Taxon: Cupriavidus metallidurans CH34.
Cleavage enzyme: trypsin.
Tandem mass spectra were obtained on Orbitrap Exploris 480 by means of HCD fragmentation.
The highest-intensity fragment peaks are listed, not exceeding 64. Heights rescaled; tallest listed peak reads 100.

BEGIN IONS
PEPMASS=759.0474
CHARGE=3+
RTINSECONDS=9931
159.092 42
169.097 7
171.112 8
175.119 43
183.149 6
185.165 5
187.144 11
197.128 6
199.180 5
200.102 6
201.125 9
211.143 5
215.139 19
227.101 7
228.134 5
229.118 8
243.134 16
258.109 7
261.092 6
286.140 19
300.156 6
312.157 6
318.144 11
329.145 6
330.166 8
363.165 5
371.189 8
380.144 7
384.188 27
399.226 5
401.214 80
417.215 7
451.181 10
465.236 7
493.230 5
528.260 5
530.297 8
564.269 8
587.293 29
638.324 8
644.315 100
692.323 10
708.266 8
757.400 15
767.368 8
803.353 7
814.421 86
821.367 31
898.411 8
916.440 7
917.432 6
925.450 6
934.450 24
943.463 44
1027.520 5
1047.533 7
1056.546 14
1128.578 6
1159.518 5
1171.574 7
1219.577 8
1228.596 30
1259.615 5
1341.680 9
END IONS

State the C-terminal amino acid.
Arginine, written R.

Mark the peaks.
175.12 -> y1 +R | 401.21 -> y3 +PE | 587.29 -> y4 +W | 644.32 -> y5 +G | 757.40 -> y6 +L | 814.42 -> y7 +G | 943.46 -> y8 +E | 1056.55 -> y9 +L | 1171.57 -> y10 +D | 1228.60 -> y11 +G | 1341.68 -> y12 +L | 215.14 -> b2 +IT | 330.17 -> b3 +D | 493.23 -> b4 +Y | 564.27 -> b5 +A | 692.32 -> b6 +Q | 821.37 -> b7 +E | 934.45 -> b8 +L | 1047.53 -> b9 +L | 1219.58 -> b11 +GD | 384.19 -> y3-NH3 | 925.45 -> y8-H2O | 197.13 -> b2-H2O | 312.16 -> b3-H2O | 803.35 -> b7-H2O | 916.44 -> b8-H2O | 917.43 -> b8-NH3 | 187.14 -> a2 | 465.24 -> a4 | 171.11 -> int(LG) | 200.10 -> int(AQ) | 201.13 -> int(DL-CO) | 227.10 -> int(PE) | 228.13 -> int(GLG) | 229.12 -> int(DL) | 243.13 -> int(EL) | 258.11 -> int(QE) | 286.14 -> int(LGD) | 300.16 -> int(LEG) | 329.15 -> int(AQE) | 363.17 -> int(YAQ) | 371.19 -> int(QEL) | 380.14 -> int(TDY) | 399.23 -> int(LLGD) | 451.18 -> int(TDYA) | 159.09 -> W immonium

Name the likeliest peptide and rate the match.
ITDYAQELLGDLEGLGWPER
Confidence: confident